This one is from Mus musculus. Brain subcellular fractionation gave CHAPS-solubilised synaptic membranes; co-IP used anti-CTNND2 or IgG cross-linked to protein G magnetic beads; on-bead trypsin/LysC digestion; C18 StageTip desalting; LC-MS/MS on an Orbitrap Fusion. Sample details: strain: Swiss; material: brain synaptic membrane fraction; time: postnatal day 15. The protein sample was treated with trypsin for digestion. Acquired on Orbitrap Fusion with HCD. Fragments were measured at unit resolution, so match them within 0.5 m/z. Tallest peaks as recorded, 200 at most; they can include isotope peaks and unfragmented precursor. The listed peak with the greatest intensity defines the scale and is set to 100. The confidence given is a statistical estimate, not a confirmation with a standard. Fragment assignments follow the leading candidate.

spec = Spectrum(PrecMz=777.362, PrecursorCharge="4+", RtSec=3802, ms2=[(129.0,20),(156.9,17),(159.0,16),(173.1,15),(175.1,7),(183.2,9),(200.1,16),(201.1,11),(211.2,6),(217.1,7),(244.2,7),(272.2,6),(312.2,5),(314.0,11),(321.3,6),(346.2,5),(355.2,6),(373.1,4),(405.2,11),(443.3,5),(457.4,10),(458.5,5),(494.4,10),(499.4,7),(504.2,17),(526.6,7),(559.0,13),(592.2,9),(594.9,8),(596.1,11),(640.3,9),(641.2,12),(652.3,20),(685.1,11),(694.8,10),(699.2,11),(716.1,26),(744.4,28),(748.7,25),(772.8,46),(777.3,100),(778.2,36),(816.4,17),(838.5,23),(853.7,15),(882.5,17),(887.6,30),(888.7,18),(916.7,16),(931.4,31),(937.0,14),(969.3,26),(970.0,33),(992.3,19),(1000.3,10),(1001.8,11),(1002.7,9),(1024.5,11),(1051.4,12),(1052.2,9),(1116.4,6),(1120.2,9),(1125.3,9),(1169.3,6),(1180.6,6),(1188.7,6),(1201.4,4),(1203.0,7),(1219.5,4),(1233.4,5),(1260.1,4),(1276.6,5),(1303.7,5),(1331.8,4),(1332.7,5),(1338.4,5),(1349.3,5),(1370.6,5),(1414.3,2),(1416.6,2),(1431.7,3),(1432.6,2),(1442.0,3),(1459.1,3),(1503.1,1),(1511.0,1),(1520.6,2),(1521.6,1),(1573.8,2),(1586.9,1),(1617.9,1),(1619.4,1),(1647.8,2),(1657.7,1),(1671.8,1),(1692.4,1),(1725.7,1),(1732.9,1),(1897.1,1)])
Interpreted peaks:
| m/z | ion |
|---|---|
| 173.1 | a2 |
| 175.1 | y1 |
| 183.2 | b2-H2O |
| 321.3 | y5++ |
| 405.2 | y3 |
| 457.4 | y8++ |
| 504.2 | y4 |
| 559.0 | y14+++ |
| 592.2 | y15+++ |
| 594.9 | y10++ |
| 641.2 | y5 or b6-H2O |
| 652.3 | y11++ |
| 772.8 | parent-H2O++++ |
| 887.6 | y15++ |
| 937.0 | y16++ |
| 1188.7 | y10 |
| 1233.4 | b23++ |
| 1303.7 | y11 |
| 1431.7 | y12 |
| 1647.8 | a16 |
Likeliest peptide: CPTDELSLSNCAVVNEKDFQSGQHVMVR
Estimated probability: 99%
PTMs: none | Monoisotopic mass: 3105.4318 Da | Matched intensity: 23% | Protein match: Vesicle-fusing ATPase (Nsf, P46460) | Protein positions: 11-38 | Species: Mus musculus | Stretches of unproven order: C1-A12, N15-E16, F19-Q20, S21-Q23, M26-V27